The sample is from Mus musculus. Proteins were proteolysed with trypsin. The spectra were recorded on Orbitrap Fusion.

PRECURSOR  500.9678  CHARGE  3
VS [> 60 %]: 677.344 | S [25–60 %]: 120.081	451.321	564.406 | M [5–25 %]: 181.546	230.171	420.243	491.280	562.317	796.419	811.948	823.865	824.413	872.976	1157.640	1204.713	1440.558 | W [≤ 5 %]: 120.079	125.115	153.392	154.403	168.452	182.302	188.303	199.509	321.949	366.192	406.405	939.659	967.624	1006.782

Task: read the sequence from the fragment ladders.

A precursor at m/z 500.9678 with charge 3+ means a neutral mass of 1499.882 Da.

We read the b series from the N-terminus, starting from a proton (1.007):
b1 420.243: +419.236 = D with the terminal +304.21
b2 491.280: +71.037 = A
b3 562.317: +71.037 = A
b4 677.344: +115.027 = D
b5 824.413: +147.069 = F
MH+ less water exceeds the last b ion by 658.47, corresponding to a gap of unknown composition

Together the steps give (tmtpro)-DAADF{658.47}, with each open stretch written as its mass.

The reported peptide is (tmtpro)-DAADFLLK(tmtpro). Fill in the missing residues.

658.47 = LLK(tmtpro) (calculated 658.470)
Peptide mass: 1499.884 Da (calculated).

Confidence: 99%
Ions assigned: 677.344: b4, 451.321: y1, 120.081: Imm-F, 564.406: y2, 824.413: b5, 796.419: a5, 562.317: b3, 420.243: b1, 491.280: b2